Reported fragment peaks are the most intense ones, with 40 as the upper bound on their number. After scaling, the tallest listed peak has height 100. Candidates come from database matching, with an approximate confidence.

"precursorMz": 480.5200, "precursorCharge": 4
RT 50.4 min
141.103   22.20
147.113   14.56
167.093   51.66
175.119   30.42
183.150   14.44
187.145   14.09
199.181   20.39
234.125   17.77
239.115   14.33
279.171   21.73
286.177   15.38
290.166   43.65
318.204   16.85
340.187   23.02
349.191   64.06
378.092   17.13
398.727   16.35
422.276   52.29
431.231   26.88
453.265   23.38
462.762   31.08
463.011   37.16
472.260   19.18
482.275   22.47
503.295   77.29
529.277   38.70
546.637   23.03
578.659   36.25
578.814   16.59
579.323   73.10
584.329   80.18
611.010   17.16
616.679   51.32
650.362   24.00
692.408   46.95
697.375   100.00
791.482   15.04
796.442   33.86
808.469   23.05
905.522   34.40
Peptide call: APIRPDIVNFVH(+57.02)TNLR
Conf.: fairly confident, 90%
Formula: C86H139N27O23
Calculated mass: 1918.0537 Da
Precursor error: -1.5 ppm
Share of listed intensity explained: 63%
Bond coverage: 11 of 15
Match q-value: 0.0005
Protein: Large ribosomal subunit protein uL4 (RPL4, P36578)
Residues: 30-45
Species: Homo sapiens
Measured neutral mass: 1918.051 Da
Order taken from the database: R4-D6, T13-L15
Labelled peaks: {"a2": 141.103, "y1": 175.119, "y5-H2O(2+)": 340.187, "y5(2+)": 349.191, "y6(2+)": 398.727, "y15(4+)": 462.762, "y15(4+)+i": 463.011, "y7(2+)": 472.260, "internal IRPD": 482.275, "y4": 503.295, "y8(2+)": 529.277, "y13(3+)": 546.637, "y9(2+)": 578.814, "internal PIRPD": 579.323, "y14(3+)": 584.329, "y15(3+)": 616.679, "b6": 650.362, "internal PIRPDI": 692.408, "y5": 697.375, "y6": 796.442}

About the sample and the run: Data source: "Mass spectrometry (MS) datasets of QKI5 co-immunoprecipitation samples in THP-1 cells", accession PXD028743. Sample organism: Homo sapiens. Recorded for this sample: strain: THP-1; material: nuclear lysate; treatment: anti-QKI5 immunoprecipitation. Enzymatic digestion was performed using trypsin. The instrument was Q Exactive, and the fragmentation method was HCD.